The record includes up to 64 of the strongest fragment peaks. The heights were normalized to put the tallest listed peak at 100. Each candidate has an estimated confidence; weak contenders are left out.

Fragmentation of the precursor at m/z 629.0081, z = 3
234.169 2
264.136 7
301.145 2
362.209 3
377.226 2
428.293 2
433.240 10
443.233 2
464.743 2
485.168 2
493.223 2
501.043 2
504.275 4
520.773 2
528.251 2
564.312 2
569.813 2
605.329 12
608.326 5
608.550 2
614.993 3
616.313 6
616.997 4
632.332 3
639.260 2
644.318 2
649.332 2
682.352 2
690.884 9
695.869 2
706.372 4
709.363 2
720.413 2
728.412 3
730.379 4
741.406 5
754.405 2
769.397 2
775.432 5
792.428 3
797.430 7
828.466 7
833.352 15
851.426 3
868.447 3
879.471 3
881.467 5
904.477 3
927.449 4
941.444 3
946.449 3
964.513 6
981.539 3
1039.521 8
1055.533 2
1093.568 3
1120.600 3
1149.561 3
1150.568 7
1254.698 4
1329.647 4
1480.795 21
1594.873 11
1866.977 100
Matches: none found
Precursor neutral mass: 1884.002 Da

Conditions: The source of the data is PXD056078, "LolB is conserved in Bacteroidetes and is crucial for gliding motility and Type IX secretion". Sample: Flavobacterium johnsoniae. Digestion: trypsin. The measurements were made on timsTOF Pro.